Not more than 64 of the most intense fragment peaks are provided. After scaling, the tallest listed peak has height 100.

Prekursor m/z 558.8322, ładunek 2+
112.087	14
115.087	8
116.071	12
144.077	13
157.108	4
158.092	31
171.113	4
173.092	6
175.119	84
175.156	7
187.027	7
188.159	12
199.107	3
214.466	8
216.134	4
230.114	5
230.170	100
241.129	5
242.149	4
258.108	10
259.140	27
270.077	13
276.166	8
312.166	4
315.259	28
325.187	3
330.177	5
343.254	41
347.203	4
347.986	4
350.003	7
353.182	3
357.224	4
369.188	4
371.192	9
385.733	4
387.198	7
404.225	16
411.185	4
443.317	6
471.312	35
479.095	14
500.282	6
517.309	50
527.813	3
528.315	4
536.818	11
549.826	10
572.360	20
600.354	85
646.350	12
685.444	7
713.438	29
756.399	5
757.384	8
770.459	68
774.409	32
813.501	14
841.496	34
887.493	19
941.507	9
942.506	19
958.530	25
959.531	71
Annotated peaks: y1 (175.119); y2 (276.166); y3 (347.203); y4 (404.225); y5 (517.309); y6 (646.350); y7 (774.409); b1 (343.254); b2 (471.312); b3 (600.354); b4 (713.438); b5 (770.459); b6 (841.496); y1-H2O (157.108); y1-NH3 (158.092); y2-NH3 (259.140); y3-NH3 (330.177); y4-NH3 (387.198); y5-NH3 (500.282); y7-H2O (756.399); y7-NH3 (757.384); a1 (315.259); a2 (443.317); a3 (572.360); a4 (685.444); a6 (813.501); precursor-H2O++ (549.826); int(LG) (171.113); int(AT) (173.092); int(GAT) (230.114); int(LGA) (242.149); int(QE) (258.108); int(QEL-H2O) (353.182); int(QEL) (371.192); immonium R-NH3 (112.087); tag ion (230.170)
Ranking: {"(+229.16)-LQELGATR": "secure"}
Modified residues: a TMT 6/10/11-plex tag on the N-terminus
Elemental formula: C45[13C]4H86N13[15N]O15
Theoretical neutral mass: 1115.6502 Da
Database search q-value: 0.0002
Observed mass: 1115.650 Da
Order not fixed by the main ion series: none

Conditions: Digestion of the proteins employed trypsin.